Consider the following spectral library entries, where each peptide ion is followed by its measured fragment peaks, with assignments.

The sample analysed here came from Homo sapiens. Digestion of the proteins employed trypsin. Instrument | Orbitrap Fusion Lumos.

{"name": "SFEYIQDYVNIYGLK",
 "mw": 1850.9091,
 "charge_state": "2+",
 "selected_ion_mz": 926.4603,
 "m_z": [167.870, 171.148, 207.112, 212.703, 222.047, 235.108, 249.160, 251.283, 265.117, 277.119, 288.697, 293.113, 317.219, 357.216, 364.151, 375.260, 388.610, 413.989, 480.282, 527.212, 655.232, 661.262, 707.408, 775.428, 806.476, 810.503, 845.325, 863.289, 920.813, 969.536, 1040.614, 1084.562, 1195.589, 1196.612, 1212.621, 1236.714, 1325.705, 1488.745, 1549.860],
 "rel": [8, 11, 100, 9, 8, 62, 18, 9, 11, 10, 10, 19, 17, 9, 75, 9, 10, 9, 39, 22, 13, 9, 15, 25, 17, 10, 10, 10, 10, 32, 12, 35, 22, 16, 55, 13, 28, 12, 14],
 "ann": ["", "", "a2", "", "", "b2", "", "", "int. EY-CO", "int. FE", "", "int. EY", "y3", "", "b3", "", "", "", "y4", "b4", "", "", "y6", "", "y7", "", "", "", "", "y8", "", "y9", "y10-NH3", "", "y10", "", "y11", "", ""]}
Conf.: 99%

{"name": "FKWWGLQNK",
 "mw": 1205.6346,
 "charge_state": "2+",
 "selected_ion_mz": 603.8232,
 "m_z": [110.071, 115.086, 120.080, 129.102, 130.086, 136.075, 147.112, 155.092, 157.133, 159.091, 178.216, 185.128, 198.123, 199.180, 226.118, 227.175, 246.126, 251.150, 261.155, 274.121, 276.170, 298.096, 314.171, 315.178, 342.154, 343.174, 357.249, 372.187, 373.168, 389.212, 393.170, 411.182, 439.209, 454.771, 462.249, 470.333, 485.254, 524.296, 530.289, 546.325, 552.292, 559.320, 574.245, 631.271, 647.332, 648.336, 657.281, 659.406, 660.412, 675.291, 745.398, 760.416, 761.421, 773.496, 811.480, 879.414, 892.462, 900.404, 908.534, 914.452, 931.477, 980.459, 1020.546, 1021.505],
 "rel": [25, 26, 13, 100, 10, 10, 16, 6, 32, 5, 7, 14, 8, 16, 33, 5, 7, 6, 9, 8, 28, 30, 12, 7, 5, 5, 19, 8, 7, 8, 10, 18, 17, 8, 17, 8, 5, 17, 9, 7, 45, 28, 20, 7, 21, 23, 41, 5, 8, 41, 38, 10, 13, 7, 8, 6, 12, 8, 51, 8, 67, 22, 6, 19],
 "ann": ["", "", "immonium F", "y1-H2O", "y1-NH3", "", "y1", "", "", "immonium W", "", "", "", "", "", "", "", "", "y2", "", "b2", "", "", "", "", "", "", "y3-NH3", "", "y3", "", "", "", "", "b3", "", "", "", "y8++", "", "", "y5", "", "", "", "", "", "", "", "", "y6", "", "", "", "", "", "", "", "", "y7-NH3", "y7", "", "", ""]}
Conf.: 99%

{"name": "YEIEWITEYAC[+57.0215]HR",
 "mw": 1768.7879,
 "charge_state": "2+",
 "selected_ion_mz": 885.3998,
 "m_z": [150.382, 175.119, 178.190, 233.215, 243.133, 265.118, 279.455, 293.113, 318.598, 406.198, 412.590, 543.243, 656.336, 657.348, 706.310, 835.353, 876.903, 936.400, 1047.507, 1049.481, 1235.558, 1364.606],
 "rel": [8, 28, 22, 10, 17, 39, 11, 72, 11, 13, 11, 21, 20, 12, 28, 31, 11, 100, 19, 63, 47, 33],
 "ann": ["", "y1", "", "", "int. EI", "a2", "", "b2", "", "b3", "", "y4", "", "", "y5", "y6", "", "y7", "", "y8", "y9", "y10"]}
Conf.: 99%